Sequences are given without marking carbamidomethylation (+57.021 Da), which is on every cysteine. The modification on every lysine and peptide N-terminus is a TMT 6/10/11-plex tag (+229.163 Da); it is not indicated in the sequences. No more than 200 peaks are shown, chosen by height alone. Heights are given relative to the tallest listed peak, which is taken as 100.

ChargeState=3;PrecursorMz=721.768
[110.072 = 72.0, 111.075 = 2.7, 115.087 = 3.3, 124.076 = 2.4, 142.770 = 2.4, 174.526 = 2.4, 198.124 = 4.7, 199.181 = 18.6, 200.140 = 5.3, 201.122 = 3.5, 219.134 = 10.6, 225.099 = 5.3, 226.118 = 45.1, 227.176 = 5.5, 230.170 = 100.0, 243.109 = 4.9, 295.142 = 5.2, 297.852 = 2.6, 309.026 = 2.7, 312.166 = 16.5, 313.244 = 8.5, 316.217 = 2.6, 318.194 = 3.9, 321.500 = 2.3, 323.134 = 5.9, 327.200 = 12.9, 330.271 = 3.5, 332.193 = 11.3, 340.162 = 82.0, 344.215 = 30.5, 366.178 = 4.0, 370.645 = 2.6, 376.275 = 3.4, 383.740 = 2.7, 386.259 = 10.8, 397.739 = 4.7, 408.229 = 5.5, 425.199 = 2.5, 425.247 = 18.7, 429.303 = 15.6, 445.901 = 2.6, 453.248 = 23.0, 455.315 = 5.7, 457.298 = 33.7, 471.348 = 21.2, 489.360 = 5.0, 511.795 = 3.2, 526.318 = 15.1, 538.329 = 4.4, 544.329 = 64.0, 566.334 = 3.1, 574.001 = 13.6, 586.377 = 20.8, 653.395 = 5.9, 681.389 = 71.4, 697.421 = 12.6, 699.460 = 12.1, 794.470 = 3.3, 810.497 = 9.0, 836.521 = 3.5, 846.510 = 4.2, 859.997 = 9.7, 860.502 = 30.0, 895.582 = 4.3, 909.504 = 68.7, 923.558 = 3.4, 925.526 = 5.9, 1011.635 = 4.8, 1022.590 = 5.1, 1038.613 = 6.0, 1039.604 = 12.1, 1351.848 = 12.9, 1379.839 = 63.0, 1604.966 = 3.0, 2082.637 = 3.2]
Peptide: NISHLDLKPQNILLS (99%)
Modifications: only the fixed ones
Calculated monoisotopic mass: 2162.2829 Da
Cleavages seen: 11 of 14
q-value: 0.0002
Protein match: Serine/threonine-protein kinase ULK3 (ULK3, Q6PHR2)
Location: 132-146
Neutral mass: 2162.282 Da
Cleavage: one end was not made by the enzyme
Order not shown by the fragments: P9-Q10, L14-S15
Fragment matches: 230.170 whole tag, 340.162 PQN internal, 110.072 Imm-H, 681.389 b4, 909.504 b6, 544.329 b3, 1379.839 b8, 226.118 PQ internal, 457.298 b2, 344.215 b1, 453.248 PQNI internal, 471.348 LK internal, 586.377 DLK internal, 199.181 IL-28 internal, 429.303 a2, 526.318 b3-18, 1351.848 a8, 697.421 KPQN internal, 699.460 LDLK internal, 332.193 b4-18^2, 219.134 y2, 859.997 b11^2, 810.497 y12^2, 653.395 a4, 455.315 KP internal, 227.176 IL internal, 225.099 SH internal, 1022.590 b7, 243.109 QN internal, 198.124 PQ-28 internal, 397.739 b5^2, 366.178 HLD internal, 201.122 y2-18, 794.470 b5, 511.795 b7^2, 1604.966 b10, 111.075 Imm-H+i, 316.217 a1

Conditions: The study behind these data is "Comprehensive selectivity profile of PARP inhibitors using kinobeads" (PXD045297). The sample under study is from Homo sapiens. The sample: material: lysate mix of HEK293, K-562, HepG2 cells and placenta; method: kinobeads pull-down, TMT labelled. Cleaved with trypsin.